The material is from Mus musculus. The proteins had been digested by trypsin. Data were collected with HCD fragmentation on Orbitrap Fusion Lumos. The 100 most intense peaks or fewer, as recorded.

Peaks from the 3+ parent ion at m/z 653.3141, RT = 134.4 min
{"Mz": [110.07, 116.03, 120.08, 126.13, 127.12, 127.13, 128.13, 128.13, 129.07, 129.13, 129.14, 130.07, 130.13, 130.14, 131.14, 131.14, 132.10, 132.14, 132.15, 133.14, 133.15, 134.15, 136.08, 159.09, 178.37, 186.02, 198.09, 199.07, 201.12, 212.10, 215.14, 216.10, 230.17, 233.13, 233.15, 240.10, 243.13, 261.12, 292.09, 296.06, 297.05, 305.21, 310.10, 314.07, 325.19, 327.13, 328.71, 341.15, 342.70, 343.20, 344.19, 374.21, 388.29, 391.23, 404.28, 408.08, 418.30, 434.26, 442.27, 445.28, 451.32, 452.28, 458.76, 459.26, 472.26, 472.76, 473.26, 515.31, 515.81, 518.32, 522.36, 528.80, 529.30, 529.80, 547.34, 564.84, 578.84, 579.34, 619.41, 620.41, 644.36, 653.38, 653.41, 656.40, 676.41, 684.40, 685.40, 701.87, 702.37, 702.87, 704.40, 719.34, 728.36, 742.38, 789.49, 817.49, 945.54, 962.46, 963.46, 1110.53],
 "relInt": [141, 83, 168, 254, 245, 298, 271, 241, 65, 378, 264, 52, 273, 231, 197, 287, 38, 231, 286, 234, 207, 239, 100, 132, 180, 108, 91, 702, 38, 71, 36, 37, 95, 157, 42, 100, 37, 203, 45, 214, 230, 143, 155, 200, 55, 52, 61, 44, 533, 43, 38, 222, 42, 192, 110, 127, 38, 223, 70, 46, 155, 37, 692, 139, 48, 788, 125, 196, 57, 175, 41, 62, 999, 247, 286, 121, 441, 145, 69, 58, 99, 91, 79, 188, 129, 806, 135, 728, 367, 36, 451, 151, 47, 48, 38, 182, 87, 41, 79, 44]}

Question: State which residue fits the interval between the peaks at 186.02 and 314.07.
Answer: With a residue mass of 128.06, glutamine (Q) matches the gap of 128.05.

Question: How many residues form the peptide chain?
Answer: Residue count: 13.

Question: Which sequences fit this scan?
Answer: (+304.21)-EIHPYLVMDLEQS(+79.97)
Probability: 99%

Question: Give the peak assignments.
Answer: y1 (186.02), y2 (314.07), b1 (434.26), b2 (547.34), b3 (684.40), b3++ (342.70), b4++ (391.23), b5++ (472.76), b6++ (529.30), b7++ (578.84), b8++ (644.36), b9++ (701.87), y2-H3PO4 (216.10), y2-H2O (296.06), y2-NH3 (297.05), a3 (656.40), LE-CO internal (215.14), PY-CO internal (233.13), LE internal (243.13), PY internal (261.12), PYL internal (374.21), PYLVMD internal (719.34), imm. H (110.07), imm. Y (136.08), whole tag (305.21), reporter ion (126.13), reporter ion (127.12), reporter ion (127.13), reporter ion (128.13), reporter ion (128.13), reporter ion (129.13), reporter ion (129.14), reporter ion (130.13), reporter ion (130.14), reporter ion (131.14), reporter ion (131.14), reporter ion (132.14), reporter ion (132.15), reporter ion (133.14), reporter ion (133.15), reporter ion (134.15), b5++ isotope (473.26), b6++ isotope (529.80), b7++ isotope (579.34), b3 isotope (685.40), b9++ isotope (702.37), b9++ 2nd isotope (702.87)

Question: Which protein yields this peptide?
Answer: Apoptosis-associated speck-like protein containing a CARD (Pycard, Q9EPB4), residues 181 to 193.